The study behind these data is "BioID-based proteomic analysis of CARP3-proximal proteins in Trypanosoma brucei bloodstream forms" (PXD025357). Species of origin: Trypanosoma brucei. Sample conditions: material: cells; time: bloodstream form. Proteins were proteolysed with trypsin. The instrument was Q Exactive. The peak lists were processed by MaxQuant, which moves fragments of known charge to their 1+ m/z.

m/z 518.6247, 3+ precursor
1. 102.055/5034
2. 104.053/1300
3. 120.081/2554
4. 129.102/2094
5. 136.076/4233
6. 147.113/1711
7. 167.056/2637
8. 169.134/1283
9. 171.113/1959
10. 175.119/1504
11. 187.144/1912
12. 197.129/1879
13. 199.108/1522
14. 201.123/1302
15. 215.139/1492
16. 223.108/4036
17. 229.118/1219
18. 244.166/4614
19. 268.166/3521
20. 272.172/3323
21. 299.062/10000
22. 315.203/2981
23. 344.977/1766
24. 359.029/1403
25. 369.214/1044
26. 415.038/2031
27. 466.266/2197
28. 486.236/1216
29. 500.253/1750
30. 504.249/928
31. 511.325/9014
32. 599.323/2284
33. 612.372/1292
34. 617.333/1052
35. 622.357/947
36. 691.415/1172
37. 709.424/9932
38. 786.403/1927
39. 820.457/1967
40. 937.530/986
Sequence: LTATMVVEPTPVAPK (prob. 99%)
Modified residues: none
Theoretical neutral mass: 1552.8535 Da
Explained intensity: 62%
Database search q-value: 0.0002
Organism: Trypanosoma brucei
Observed mass: 1552.852 Da
Residues whose order the peaks leave open: L1-T2, A3-V6, V7-E8, P11-V12
Interpreted peaks: 102.06: E immonium, 104.05: M immonium, 129.10: y1-H2O+, 147.11: y1+, 171.11: VA internal, 187.14: a2+, 197.13: b2-H2O+, 199.11: PT internal, 201.12: VE-CO internal, 215.14: b2+, 229.12: VE internal, 244.17: y2+, 268.17: b3-H2O+, 315.20: y3+, 369.21: b4-H2O+, 466.27: PTPVA internal, 500.25: b5-H2O+, 511.33: y5+, 599.32: b6-H2O+, 612.37: y6+, 617.33: b6+, 691.42: y7-H2O+, 709.42: y7+, 820.46: y8-H2O+, 937.53: y9+